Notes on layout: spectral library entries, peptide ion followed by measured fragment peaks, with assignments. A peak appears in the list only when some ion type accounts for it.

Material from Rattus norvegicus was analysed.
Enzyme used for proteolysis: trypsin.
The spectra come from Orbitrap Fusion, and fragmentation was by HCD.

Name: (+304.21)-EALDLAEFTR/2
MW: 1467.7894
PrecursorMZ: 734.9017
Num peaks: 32
120.081 32 F immonium
157.108 6 y1-H2O
158.092 23 y1-NH3
175.119 100 y1
185.129 7 int. AL
201.087 12 int. AE
221.129 8 int. FT-CO
249.123 16 int. FT
259.140 40 y2-NH3
276.167 18 y2
300.156 16 int. ALD
305.215 19 whole tag
314.171 11 int. LAE
406.209 26 y3-NH3
406.262 15 a1
423.235 92 y3
429.198 9 int. DLAE
434.257 59 b1
477.299 5 a2
505.294 32 b2
535.251 6 y4-NH3
552.278 12 y4
618.378 22 b3
623.315 20 y5
725.897 6 prec-H2O(2+)
834.399 7 y7-NH3
846.489 34 b5
851.426 21 y7
917.527 31 b6
964.510 14 y8
1035.547 57 y9
1046.569 34 b7
Posterior probability: 0.99

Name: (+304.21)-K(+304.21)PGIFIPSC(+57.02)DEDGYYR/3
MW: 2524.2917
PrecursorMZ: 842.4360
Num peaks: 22
136.076 9 Y immonium
175.119 33 y1
268.165 7 int. PGI
305.214 36 whole tag
321.156 10 y2-NH3
369.262 42 b1(2+)
415.234 12 int. PGIF
446.299 19 b3(2+)
460.149 7 int. PSC(+57.02)D
502.841 48 b4(2+)
558.267 90 y4
576.376 100 b5(2+)
632.917 31 b6(2+)
673.293 10 y5
704.220 8 int. PSC(+57.02)DED
737.517 24 b1
802.337 27 y6
1164.427 12 y9
1261.479 70 y10
1374.563 10 y11
1521.633 10 y12
1788.792 23 y15
Posterior probability: 0.99

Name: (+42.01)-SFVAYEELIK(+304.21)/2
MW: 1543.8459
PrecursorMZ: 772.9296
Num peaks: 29
120.081 35 F immonium
136.076 11 Y immonium
207.113 5 int. AY-CO
219.149 3 int. FV-CO
235.108 6 int. AY
247.144 3 int. FV
259.092 6 int. EE
259.107 56 b2-H2O
265.118 2 int. YE-CO
277.118 20 b2
293.113 8 int. YE
305.214 12 whole tag
348.191 12 a3
364.150 3 int. AYE
372.176 2 int. EEL
376.186 87 b3
422.155 7 int. YEE
447.223 67 b4
451.320 100 y1
493.192 4 int. AYEE
564.403 47 y2
610.286 13 b5
677.487 14 y3
739.328 3 b6
788.520 3 y4-H2O
806.529 12 y4
935.572 7 y5
1098.635 5 y6
1169.671 3 y7
Posterior probability: 0.99